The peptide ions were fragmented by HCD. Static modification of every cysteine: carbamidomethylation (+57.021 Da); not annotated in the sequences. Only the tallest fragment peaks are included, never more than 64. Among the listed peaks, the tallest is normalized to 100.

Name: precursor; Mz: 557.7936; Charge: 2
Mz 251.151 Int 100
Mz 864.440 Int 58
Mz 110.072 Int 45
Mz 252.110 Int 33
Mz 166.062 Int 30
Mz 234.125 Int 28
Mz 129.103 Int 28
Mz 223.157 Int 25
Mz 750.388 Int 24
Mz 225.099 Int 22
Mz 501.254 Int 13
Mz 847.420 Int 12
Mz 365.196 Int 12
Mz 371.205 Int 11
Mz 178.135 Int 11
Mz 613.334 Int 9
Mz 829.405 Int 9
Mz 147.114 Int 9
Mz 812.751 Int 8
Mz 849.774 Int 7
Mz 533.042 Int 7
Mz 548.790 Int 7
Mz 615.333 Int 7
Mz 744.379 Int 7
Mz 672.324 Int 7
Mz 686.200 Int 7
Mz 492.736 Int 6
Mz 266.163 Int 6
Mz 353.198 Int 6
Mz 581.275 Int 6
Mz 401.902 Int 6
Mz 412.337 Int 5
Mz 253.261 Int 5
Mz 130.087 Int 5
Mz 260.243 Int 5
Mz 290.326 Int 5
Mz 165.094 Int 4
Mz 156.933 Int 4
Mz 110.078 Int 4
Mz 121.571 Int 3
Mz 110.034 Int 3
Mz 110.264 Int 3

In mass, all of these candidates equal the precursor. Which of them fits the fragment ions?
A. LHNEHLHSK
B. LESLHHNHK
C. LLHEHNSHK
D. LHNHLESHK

Best fit: D
Matched b and y ions: 8 for A, 3 for B, 4 for C and 10 for D.

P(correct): 99%
Ions assigned:
110.072  H immonium
129.103  y1-H2O
130.087  y1-NH3
147.114  y1
223.157  a2
225.099  int. SH
251.151  b2
252.110  int. HN
266.163  y2-H2O
353.198  y3-H2O
365.196  b3
371.205  y3
492.736  y8-NH3++
501.254  y8++
548.790  precursor-H2O++
613.334  y5
615.333  b5
744.379  b6
750.388  y6
847.420  y7-NH3
864.440  y7